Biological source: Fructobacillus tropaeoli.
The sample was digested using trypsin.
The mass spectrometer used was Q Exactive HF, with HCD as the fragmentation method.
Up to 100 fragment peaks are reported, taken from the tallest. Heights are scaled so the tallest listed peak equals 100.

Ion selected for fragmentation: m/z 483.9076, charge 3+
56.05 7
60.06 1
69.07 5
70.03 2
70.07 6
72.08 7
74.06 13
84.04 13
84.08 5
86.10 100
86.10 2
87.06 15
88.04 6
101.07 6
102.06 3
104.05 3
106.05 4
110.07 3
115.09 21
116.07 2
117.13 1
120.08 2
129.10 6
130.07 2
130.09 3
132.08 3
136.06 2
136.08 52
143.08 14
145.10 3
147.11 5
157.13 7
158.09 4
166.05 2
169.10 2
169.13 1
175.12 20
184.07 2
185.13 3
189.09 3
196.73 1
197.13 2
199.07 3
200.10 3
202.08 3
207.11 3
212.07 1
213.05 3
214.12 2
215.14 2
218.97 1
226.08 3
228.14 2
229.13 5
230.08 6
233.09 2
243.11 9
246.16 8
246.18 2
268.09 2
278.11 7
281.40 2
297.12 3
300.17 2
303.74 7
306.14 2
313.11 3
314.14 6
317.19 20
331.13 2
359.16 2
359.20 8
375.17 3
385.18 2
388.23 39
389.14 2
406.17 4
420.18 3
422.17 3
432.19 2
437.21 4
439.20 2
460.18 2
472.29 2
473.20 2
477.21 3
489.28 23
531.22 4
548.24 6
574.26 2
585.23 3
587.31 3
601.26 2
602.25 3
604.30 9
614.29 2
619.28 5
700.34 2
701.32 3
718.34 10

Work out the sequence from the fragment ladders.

The precursor has m/z 483.9076 and charge 3+, which gives a neutral mass of 1448.701 Da.

y series (read from the C-terminus; start 19.018, water plus a proton):
y1 175.12: +156.10 = R
y2 246.16: +71.04 = A
y3 317.19: +71.03 = A
y4 388.23: +71.04 = A
y5 489.28: +101.05 = T
y6 604.30: +115.02 = D
y7 718.34: +114.04 = N
Whole peptide (MH+) minus the last y ion: 731.37 = a gap (residues unknown)

b series, N-terminal residue first, counted from a proton (1.007):
b2 143.08: +142.07 = possibly A + A
b3 306.14: +163.06 = Y
b4 420.18: +114.04 = N
b5 548.24: +128.06 = Q
b6 619.28: +71.04 = A

b 619.28 plus y 718.34 differs from the neutral mass plus two protons by 113.10 = L/I

Reading, N- to C-terminus: <gap 142.07>YNQALNDTAAAR (unresolved stretches are given as masses). I and L are not distinguished.

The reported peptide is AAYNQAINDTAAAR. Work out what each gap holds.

142.07 Da is AA, whose residues add up to 142.074.
Total: 1448.701 Da calculated, 1448.701 Da from the precursor.

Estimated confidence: 99%
Fragment ions: T immonium at 74.06, Q-NH3 immonium at 84.04, L/I immonium at 86.10, N immonium at 87.06, D immonium at 88.04, Q immonium at 101.07, a2 at 115.09, Y immonium at 136.08, b2 at 143.08, internal AI-CO at 157.13, y1-NH3 at 158.09, y1 at 175.12, internal AI at 185.13, internal QA at 200.10, internal ND-CO at 202.08, internal AAA at 214.12, internal IN at 228.14, y2-NH3 at 229.13, internal ND at 230.08, internal NQ at 243.11, y2 at 246.16, internal YN at 278.11, y3-NH3 at 300.17, b3 at 306.14, internal NQA at 314.14, y3 at 317.19, internal DTAA at 359.16, y4 at 388.23, internal YNQ at 406.17, b4 at 420.18, internal AYNQ at 477.21, y5 at 489.28, b5-NH3 at 531.22, b5 at 548.24, b6-NH3 at 602.25, y6 at 604.30, b6 at 619.28, y7-H2O at 700.34, y7-NH3 at 701.32, y7 at 718.34